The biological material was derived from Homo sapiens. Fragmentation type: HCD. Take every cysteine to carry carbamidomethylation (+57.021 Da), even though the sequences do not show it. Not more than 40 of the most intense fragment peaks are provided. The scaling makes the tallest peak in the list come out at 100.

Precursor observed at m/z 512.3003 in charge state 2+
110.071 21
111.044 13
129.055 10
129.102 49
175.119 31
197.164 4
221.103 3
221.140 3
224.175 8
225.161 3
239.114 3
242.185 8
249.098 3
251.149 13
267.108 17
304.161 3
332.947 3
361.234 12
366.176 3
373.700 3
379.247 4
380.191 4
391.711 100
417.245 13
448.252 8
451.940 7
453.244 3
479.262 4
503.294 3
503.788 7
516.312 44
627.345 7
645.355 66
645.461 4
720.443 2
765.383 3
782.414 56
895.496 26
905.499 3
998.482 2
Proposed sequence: KLHEVLER
Confidence in the match: confident
Next best: none close
Precursor mass error: -1.2 ppm | Intensity explained: 82% | Bonds covered: 7 of 7 | Protein's organism: Homo sapiens | Residues whose order the peaks leave open: none
Assigned peaks:
110.071: imm. H
175.119: y1
224.175: b2-H2O
225.161: b2-NH3
239.114: int. HE-CO
242.185: b2
249.098: int. HE-H2O
251.149: int. LH
267.108: int. HE
304.161: y2
361.234: b3-H2O
366.176: int. HEV
379.247: b3
380.191: int. LHE
391.711: y6 2+
417.245: y3
448.252: y7 2+
479.262: int. LHEV
503.294: precursor-H2O 2+
503.788: precursor-NH3 2+
516.312: y4
627.345: y5-H2O
645.355: y5
720.443: b6
765.383: y6-NH3
782.414: y6
895.496: y7